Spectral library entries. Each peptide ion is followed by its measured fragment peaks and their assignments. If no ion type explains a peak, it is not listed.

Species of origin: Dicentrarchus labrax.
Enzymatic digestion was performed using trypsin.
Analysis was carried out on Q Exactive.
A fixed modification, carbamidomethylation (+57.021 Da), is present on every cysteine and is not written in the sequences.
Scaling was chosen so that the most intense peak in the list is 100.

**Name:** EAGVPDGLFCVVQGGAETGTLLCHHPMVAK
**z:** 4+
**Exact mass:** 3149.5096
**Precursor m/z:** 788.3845
218.150 ... 19.93% (y2), 228.134 ... 20.04% (internal VQ), 229.100 ... 11.03% (internal PM),
232.111 ... 18.05% (internal CV-CO), 240.098 ... 12.95% (b3-H2O), 258.108 ... 62.16% (b3),
260.106 ... 12.42% (internal CV), 270.108 ... 55.47% (internal PDG), 308.106 ... 15.97% (internal FC),
317.218 ... 18.52% (y3), 328.169 ... 12.94% (internal PMV), 329.182 ... 49.49% (a4),
339.166 ... 26.71% (b4-H2O), 357.176 ... 34.59% (b4), 383.192 ... 38.23% (internal PDGL),
407.174 ... 10.96% (internal FCV), 448.258 ... 10.58% (y4), 530.260 ... 31.40% (internal PDGLF),
545.311 ... 100.00% (y5), 682.368 ... 31.52% (y6), 690.290 ... 32.91% (internal PDGLFC),
732.877 ... 22.28% (y13++), 739.360 ... 28.37% (b8), 797.393 ... 10.67% (y14++),
819.436 ... 18.35% (y7), 861.426 ... 19.17% (y16++), 880.929 ... 12.23% (y17-H2O++),
881.428 ... 15.54% (y17-NH3++), 886.430 ... 17.74% (b9), 889.936 ... 78.81% (y17++),
944.961 ... 17.93% (y18-H2O++), 953.966 ... 21.75% (y18++), 979.459 ... 41.38% (y8),
1003.500 ... 31.01% (y19++), 1046.458 ... 24.78% (b10), 1092.542 ... 31.03% (y9),
1133.052 ... 12.95% (y21++), 1145.529 ... 27.17% (b11), 1205.628 ... 16.94% (y10),
1306.677 ... 9.89% (y11), 1363.702 ... 23.73% (y12), 1464.747 ... 21.04% (y13)
Match probability: 99%

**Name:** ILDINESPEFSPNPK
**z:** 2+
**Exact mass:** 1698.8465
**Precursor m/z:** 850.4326
120.081 ... 10.89% (imm. F), 129.102 ... 17.41% (y1-H2O), 147.113 ... 9.11% (y1),
199.181 ... 55.22% (a2), 201.123 ... 31.93% (internal LD-CO), 212.103 ... 9.50% (internal PN),
226.083 ... 8.65% (internal NE-H2O), 227.103 ... 9.29% (internal PE), 227.176 ... 32.13% (b2),
228.134 ... 15.47% (internal IN), 229.118 ... 14.29% (internal LD), 244.092 ... 15.19% (internal NE),
244.165 ... 41.67% (y2), 299.133 ... 4.72% (internal SPN), 331.124 ... 8.40% (internal NES),
341.182 ... 7.15% (y3-NH3), 342.202 ... 99.41% (b3), 343.161 ... 11.25% (internal DIN),
357.176 ... 11.77% (internal INE), 358.207 ... 4.70% (y3), 374.170 ... 5.98% (internal PEF),
438.235 ... 8.28% (y4-NH3), 455.261 ... 53.42% (y4), 461.204 ... 6.49% (internal SPEF),
472.205 ... 10.44% (internal DINE), 542.294 ... 34.20% (y5), 551.320 ... 4.87% (b5-H2O),
552.301 ... 7.97% (b5-NH3), 689.358 ... 22.66% (y6), 698.372 ... 5.24% (b6),
915.457 ... 100.00% (y8), 984.478 ... 6.59% (y9-H2O), 1002.490 ... 78.56% (y9),
1113.524 ... 8.04% (y10-H2O), 1131.536 ... 24.60% (y10), 1358.659 ... 9.48% (y12),
1473.686 ... 17.05% (y13)
Match probability: 99%

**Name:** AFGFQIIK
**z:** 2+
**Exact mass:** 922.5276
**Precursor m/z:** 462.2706
84.045 ... 3.09% (imm. Q-NH3), 84.081 ... 5.64% (imm. K-NH3), 86.097 ... 30.18% (imm. L/I),
101.071 ... 12.57% (imm. Q), 120.081 ... 100.00% (imm. F), 129.102 ... 6.18% (y1-H2O),
130.086 ... 6.01% (y1-NH3), 147.113 ... 11.66% (y1), 177.102 ... 4.66% (internal FG-CO),
191.118 ... 54.79% (a2), 199.180 ... 5.96% (internal II-CO), 205.097 ... 7.79% (internal FG),
214.155 ... 2.10% (internal QI-CO), 219.113 ... 8.15% (b2), 227.175 ... 2.71% (internal II),
242.150 ... 1.98% (internal QI), 242.186 ... 1.10% (y2-H2O), 260.197 ... 7.23% (y2),
276.134 ... 4.81% (b3), 333.155 ... 21.59% (internal GFQ), 373.281 ... 4.46% (y3),
389.218 ... 1.15% (internal FQI), 446.240 ... 9.64% (internal GFQI), 480.225 ... 1.09% (internal FGFQ),
501.339 ... 1.64% (y4), 648.407 ... 1.77% (y5), 705.429 ... 16.39% (y6)
Match probability: 99%

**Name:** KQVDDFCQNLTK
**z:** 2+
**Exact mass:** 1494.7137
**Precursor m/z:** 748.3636
120.081 ... 9.34% (imm. F), 129.102 ... 100.00% (y1-H2O), 130.086 ... 14.22% (y1-NH3),
147.113 ... 17.24% (y1), 200.139 ... 8.25% (internal QV-CO), 228.134 ... 5.71% (internal QV),
230.150 ... 4.07% (y2-H2O), 239.150 ... 17.93% (b2-H2O), 240.134 ... 28.30% (b2-NH3),
248.161 ... 29.00% (y2), 257.161 ... 18.87% (b2), 289.096 ... 6.09% (internal CQ),
339.203 ... 3.86% (b3-NH3), 356.229 ... 13.45% (b3), 471.258 ... 5.29% (b4),
475.288 ... 12.13% (y4), 568.245 ... 8.62% (b9++), 586.281 ... 7.35% (b5),
603.348 ... 8.66% (y5), 675.811 ... 5.44% (y11-NH3++), 733.351 ... 5.38% (b6),
739.852 ... 6.17% (precursor-NH3++), 740.349 ... 7.12% (precursor-NH3++ isotope), 763.377 ... 16.89% (y6),
910.440 ... 12.35% (y7), 1021.435 ... 4.82% (b8), 1025.471 ... 12.24% (y8),
1135.478 ... 7.24% (b9), 1140.502 ... 23.39% (y9), 1222.540 ... 4.72% (y10-NH3),
1239.572 ... 29.27% (y10), 1350.597 ... 8.84% (y11-NH3), 1367.614 ... 9.00% (y11)
Match probability: 99%